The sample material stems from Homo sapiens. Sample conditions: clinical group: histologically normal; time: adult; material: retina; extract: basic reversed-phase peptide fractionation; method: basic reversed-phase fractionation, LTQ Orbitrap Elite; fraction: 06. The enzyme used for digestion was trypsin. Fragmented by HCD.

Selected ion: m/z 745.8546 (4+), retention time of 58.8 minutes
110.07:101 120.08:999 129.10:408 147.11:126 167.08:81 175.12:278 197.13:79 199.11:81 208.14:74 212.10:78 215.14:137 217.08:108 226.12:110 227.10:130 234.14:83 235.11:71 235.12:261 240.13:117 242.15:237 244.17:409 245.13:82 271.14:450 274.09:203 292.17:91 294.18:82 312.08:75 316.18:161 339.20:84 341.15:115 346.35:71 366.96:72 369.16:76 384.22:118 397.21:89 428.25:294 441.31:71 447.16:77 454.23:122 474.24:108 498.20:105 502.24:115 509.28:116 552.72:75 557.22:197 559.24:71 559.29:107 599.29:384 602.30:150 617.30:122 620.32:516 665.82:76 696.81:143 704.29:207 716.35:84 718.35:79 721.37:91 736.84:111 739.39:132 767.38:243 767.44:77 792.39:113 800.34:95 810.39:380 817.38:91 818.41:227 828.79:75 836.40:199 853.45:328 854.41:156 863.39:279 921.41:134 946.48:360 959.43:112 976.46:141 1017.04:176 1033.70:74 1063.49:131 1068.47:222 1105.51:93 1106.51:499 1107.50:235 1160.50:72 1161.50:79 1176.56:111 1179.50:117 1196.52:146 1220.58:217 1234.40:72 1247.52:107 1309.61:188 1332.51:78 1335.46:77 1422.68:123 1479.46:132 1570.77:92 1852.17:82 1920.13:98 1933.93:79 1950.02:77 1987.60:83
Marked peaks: 147.11 -> y1 +K, 234.14 -> y2 +S, 502.24 -> y4 +HM, 599.29 -> y5 +P, 810.39 -> y7 +PN, 1068.47 -> y9 +EE, 1196.52 -> y10 +Q, 1309.61 -> y11 +L, 1422.68 -> y12 +I, 1063.49 -> y18^2+, 235.12 -> b2 +HP, 620.32 -> b6, 767.38 -> b7 +F, 854.41 -> b8 +S, 129.10 -> y1-H2O, 792.39 -> y7-H2O, 921.41 -> y8-H2O, 1179.50 -> y10-NH3, 316.18 -> b3-H2O, 474.24 -> b5-H2O, 602.30 -> b6-H2O, 836.40 -> b8-H2O, 1176.56 -> b11-H2O, 696.81 -> b13-H2O^2+, 739.39 -> a7, 341.15 -> int(PEN), 557.22 -> int(PENSE), 704.29 -> int(PENSEF), 110.07 -> imm(H), 120.08 -> imm(F)
Candidates, best first:
#1 HPVTGQFSPENSEFILQEEPNPHMSK isolated at M+1 - 90%
Mods: none; Intensity explained: 41%; Bond coverage: 13 of 25; Organism: Homo sapiens; Precursor neutral mass: 2979.389 Da (M+1 peak)